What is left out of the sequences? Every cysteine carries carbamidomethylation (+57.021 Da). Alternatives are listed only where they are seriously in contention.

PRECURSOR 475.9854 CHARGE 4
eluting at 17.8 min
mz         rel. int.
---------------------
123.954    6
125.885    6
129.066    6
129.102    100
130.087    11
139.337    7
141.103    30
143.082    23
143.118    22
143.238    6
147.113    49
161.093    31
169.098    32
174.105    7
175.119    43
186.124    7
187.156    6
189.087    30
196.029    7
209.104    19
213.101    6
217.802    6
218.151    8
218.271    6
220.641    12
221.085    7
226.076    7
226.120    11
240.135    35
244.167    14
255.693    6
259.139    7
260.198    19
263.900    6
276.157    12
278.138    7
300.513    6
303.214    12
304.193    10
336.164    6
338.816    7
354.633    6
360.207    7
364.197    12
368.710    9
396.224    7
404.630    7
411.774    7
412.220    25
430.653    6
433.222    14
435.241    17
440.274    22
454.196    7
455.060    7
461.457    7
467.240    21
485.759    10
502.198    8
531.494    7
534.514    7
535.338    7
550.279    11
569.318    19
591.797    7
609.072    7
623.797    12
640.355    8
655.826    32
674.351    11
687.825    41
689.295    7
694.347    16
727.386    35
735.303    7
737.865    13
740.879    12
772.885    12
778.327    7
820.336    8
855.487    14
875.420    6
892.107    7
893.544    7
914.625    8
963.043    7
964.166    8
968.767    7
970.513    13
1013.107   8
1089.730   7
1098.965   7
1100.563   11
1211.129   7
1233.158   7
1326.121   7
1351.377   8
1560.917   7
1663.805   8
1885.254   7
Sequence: STPAAVGAM(ox)EDKSAEHKR (confidence 99%)
PTMs: oxidation on M9 | Calculated mass: 1899.9109 Da | Precursor error: +0.9 ppm | Matched intensity: 34% | Backbone bonds with an ion: 13 of 17 | Protein match: Testin (TES, Q9UGI8) | Location: 214-231 | Taxon: Homo sapiens
Labelled peaks: 161.093 a2 | 175.119 y1 | 189.087 b2 | 220.641 y3(2+) | 240.135 int(PAA) | 276.157 y4-18(2+) | 303.214 y2 | 364.197 y6(2+) | 396.224 int(PAAVG) | 440.274 y3 | 485.759 y8(2+) | 550.279 y9(2+) | 569.318 y4 | 591.797 y10-64(2+) | 623.797 y10(2+) | 640.355 y5 | 655.826 y12-64(2+) | 687.825 y12(2+) | 727.386 y6 | 740.879 y14-64(2+) | 772.885 y14(2+) | 855.487 y7 | 970.513 y8

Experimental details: The biological source of the sample is Homo sapiens. Recorded for this sample: clinical group: histologically normal; time: fetal; material: heart; extract: basic reversed-phase peptide fractionation; method: basic reversed-phase fractionation, LTQ Orbitrap Elite; fraction: 03. Digested with trypsin. Fragmentation type: HCD.